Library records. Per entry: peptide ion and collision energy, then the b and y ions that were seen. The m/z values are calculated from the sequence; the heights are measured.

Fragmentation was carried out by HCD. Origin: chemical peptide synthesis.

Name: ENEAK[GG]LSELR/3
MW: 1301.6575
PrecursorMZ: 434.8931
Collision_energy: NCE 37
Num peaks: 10
175.119 320 y1
244.093 80 b2
252.642 10 y4 2+
288.203 629 y2
373.135 30 b3
417.246 230 y3
430.253 10 y6 2+
504.278 999 y4
617.362 599 y5
859.500 20 y6

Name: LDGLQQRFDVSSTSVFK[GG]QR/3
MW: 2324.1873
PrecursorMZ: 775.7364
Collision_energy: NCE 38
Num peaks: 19
175.119 430 y1
229.118 340 b2
286.140 460 b3
303.178 200 y2
346.696 70 y4 2+
537.272 120 b9 2+
545.315 300 y3
692.384 999 y4
791.452 420 y5
878.484 679 y6
963.993 170 y15 2+
979.532 360 y7
1049.045 200 y17 2+
1066.564 290 y8
1073.537 549 b9
1106.559 240 y18 2+
1153.596 370 y9
1172.606 150 b10
1252.664 140 y10

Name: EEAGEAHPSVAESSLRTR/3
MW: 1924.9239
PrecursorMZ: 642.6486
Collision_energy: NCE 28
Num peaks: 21
175.119 30 y1
259.092 190 b2
276.167 10 y2
330.130 40 b3
360.212 100 y6 2+
387.151 30 b4
460.251 20 y8 2+
516.194 30 b5
553.302 30 y10 2+
587.231 30 b6
601.828 999 y11 2+
632.384 10 y5
670.357 430 y12 2+
705.876 450 y13 2+
719.416 20 y6
724.290 70 b7
770.397 130 y14 2+
798.908 450 y15 2+
834.427 639 y16 2+
876.413 10 b17 2+
898.948 30 y17 2+

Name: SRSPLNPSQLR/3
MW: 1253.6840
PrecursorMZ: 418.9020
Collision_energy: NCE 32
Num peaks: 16
166.090 20 b3 2+
175.119 210 y1
214.616 50 b4 2+
244.140 110 b2
288.203 70 y2
300.677 370 y5 2+
328.180 10 b6 2+
331.172 509 b3
416.262 230 y3
462.767 80 y8 2+
503.294 470 y4
541.309 599 b5
584.333 20 y10 2+
600.346 999 y5
655.352 380 b6
714.389 110 y6

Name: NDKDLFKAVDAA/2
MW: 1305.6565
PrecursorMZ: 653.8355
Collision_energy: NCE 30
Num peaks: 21
161.092 304 y2
230.077 304 b2
276.119 304 y3
358.172 130 b3
466.745 391 b8 2+
473.199 565 b4
516.280 348 b9 2+
539.301 478 y10 2+
573.793 999 b10 2+
586.283 434 b5
596.814 217 y11 2+
609.312 565 b11 2+
721.388 521 y7
733.352 652 b6
834.472 391 y8
861.446 261 b7
932.484 217 b8
949.499 782 y9
1031.552 391 b9
1077.594 261 y10
1146.579 174 b10

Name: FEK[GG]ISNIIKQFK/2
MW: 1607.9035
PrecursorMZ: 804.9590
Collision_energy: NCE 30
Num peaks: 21
147.113 150 y1
277.118 100 b2
294.181 330 y2
422.240 280 y3
519.256 739 b3
550.335 390 y4
632.340 370 b4
658.372 150 b10 2+
663.419 260 y5
666.904 559 y10 2+
731.425 180 y11 2+
731.906 200 b11 2+
776.503 120 y6
833.415 50 b6
890.546 170 y7
946.499 170 b7
977.578 999 y8
1059.583 160 b8
1090.662 609 y9
1315.737 110 b10
1332.800 130 y10

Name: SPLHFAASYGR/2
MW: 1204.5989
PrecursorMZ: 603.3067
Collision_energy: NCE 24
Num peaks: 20
175.119 30 y1
185.092 120 b2
232.140 30 y2
298.176 80 b3
395.204 30 y3
435.235 380 b4
454.722 999 y8 2+
482.236 100 y4
511.264 430 y9 2+
516.251 10 b10 2+
553.273 190 y5
559.791 260 y10 2+
582.303 250 b5
624.310 559 y6
653.341 100 b6
724.378 60 b7
771.378 679 y7
811.410 20 b8
908.437 280 y8
1021.521 110 y9